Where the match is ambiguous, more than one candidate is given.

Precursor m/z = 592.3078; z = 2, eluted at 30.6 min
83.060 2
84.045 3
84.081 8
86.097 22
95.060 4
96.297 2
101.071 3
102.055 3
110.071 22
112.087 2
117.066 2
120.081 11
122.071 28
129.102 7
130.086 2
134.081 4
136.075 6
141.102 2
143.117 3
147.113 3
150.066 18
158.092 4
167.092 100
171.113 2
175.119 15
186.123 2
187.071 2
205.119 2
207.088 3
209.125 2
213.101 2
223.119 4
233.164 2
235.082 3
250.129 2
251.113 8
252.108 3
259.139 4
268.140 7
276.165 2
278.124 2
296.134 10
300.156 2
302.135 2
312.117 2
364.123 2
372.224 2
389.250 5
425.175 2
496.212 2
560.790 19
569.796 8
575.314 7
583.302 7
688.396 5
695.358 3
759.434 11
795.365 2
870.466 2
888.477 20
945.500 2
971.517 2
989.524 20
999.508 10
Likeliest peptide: (cam)-HTEALGELTR, 55%; alternatively H(cam)TEALGELTR, 35%
From protein: Phosphoenolpyruvate carboxylase (ppc, Q8X743); Location: 402-411; Taxon: Escherichia coli
Fragment ions (top candidate):
83.060 2 unknown
84.045 3 E-H2O immonium
84.081 8 unknown
86.097 22 L/I immonium
95.060 4 unknown
96.297 2 unknown
101.071 3 unknown
102.055 3 E immonium
110.071 22 H immonium
112.087 2 R-NH3 immonium
117.066 2 unknown
120.081 11 unknown
122.071 28 unknown
129.102 7 unknown
130.086 2 unknown
134.081 4 unknown
136.075 6 unknown
141.102 2 unknown
143.117 3 internal-LG-CO
147.113 3 unknown
150.066 18 unknown
158.092 4 y1-NH3
167.092 100 a1
171.113 2 internal-LG
175.119 15 y1
186.123 2 unknown
187.071 2 internal-GE
205.119 2 unknown
207.088 3 unknown
209.125 2 unknown
213.101 2 unknown
223.119 4 unknown
233.164 2 unknown
235.082 3 unknown
250.129 2 unknown
251.113 8 unknown
252.108 3 unknown
259.139 4 y2-NH3
268.140 7 a2
276.165 2 y2
278.124 2 b2-H2O
296.134 10 b2
300.156 2 internal-LGE
302.135 2 internal-TEA
312.117 2 unknown
364.123 2 unknown
372.224 2 y3-NH3
389.250 5 y3
425.175 2 b3
496.212 2 b4
560.790 19 unknown
569.796 8 unknown
575.314 7 y5
583.302 7 precursor-H2O(2+)
688.396 5 y6
695.358 3 unknown
759.434 11 y7
795.365 2 b7
870.466 2 y8-H2O
888.477 20 y8
945.500 2 unknown
971.517 2 y9-H2O
989.524 20 y9
999.508 10 unknown

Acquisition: Organism of origin: Escherichia coli. The digestion used trypsin. The mass spectrometer used was Q Exactive, with HCD as the fragmentation method.